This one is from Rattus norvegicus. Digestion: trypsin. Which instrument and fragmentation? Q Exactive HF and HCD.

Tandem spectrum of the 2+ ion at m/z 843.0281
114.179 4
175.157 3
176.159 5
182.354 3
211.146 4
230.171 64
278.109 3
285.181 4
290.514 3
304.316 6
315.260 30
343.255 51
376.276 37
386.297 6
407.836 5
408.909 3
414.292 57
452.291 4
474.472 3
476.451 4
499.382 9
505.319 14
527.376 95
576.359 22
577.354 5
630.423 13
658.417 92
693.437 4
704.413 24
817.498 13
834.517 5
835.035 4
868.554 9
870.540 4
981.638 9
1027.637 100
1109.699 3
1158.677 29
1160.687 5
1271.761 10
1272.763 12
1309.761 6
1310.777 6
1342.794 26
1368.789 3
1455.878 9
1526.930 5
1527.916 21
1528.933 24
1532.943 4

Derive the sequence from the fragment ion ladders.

Precursor: m/z 843.0281; charge: 2+; neutral mass: 1684.042 Da.

The y series is read from the C-terminus and starts from water plus a proton (19.018):
y1 376.276: +357.258 = K(+229.16)
y2 505.319: +129.043 = E
y3 576.359: +71.040 = A
y4 704.413: +128.054 = Q
y5 817.498: +113.085 = L/I
y7 1027.637: +210.139 = perhaps L/I + P (order unknown)
y8 1158.677: +131.040 = M
y9 1271.761: +113.084 = L/I
y10 1342.794: +71.033 = A
Subtracting the last y ion from MH+: 342.25 = L/I with the terminal +229.16

b series read N-terminus first; origin at a proton (1.007):
b1 343.255: +342.248 = L/I with the terminal +229.16
b2 414.292: +71.037 = A
b3 527.376: +113.084 = L/I
b4 658.417: +131.041 = M
b6 868.554: +210.137 = perhaps L/I + P (order unknown)
b7 981.638: +113.084 = L/I
b8 1109.699: +128.061 = Q
Step from the final b ion to the whole peptide (MH+ - H2O): 557.34 = a stretch that the mass alone does not identify

From these steps alone: (+229.16)-LALM<gap 210.137>LQAEK(+229.16). Read L as L or I.

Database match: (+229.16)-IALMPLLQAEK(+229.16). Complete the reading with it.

Gap 210.137 -> PL (210.137)
Total: 1684.036 Da calculated, 1684.042 Da from the precursor.

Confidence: 99%
Identified fragments: 211.146: internal PL; 230.171: intact tag; 315.260: a1; 343.255: b1; 376.276: y1; 386.297: a2; 414.292: b2; 452.291: internal PLLQ; 499.382: a3; 505.319: y2; 527.376: b3; 576.359: y3; 630.423: a4; 658.417: b4; 704.413: y4; 817.498: y5; 834.517: precursor-NH3^2; 868.554: b6; 981.638: b7; 1027.637: y7; 1109.699: b8; 1158.677: y8; 1271.761: y9; 1272.763: y9 iso1; 1342.794: y10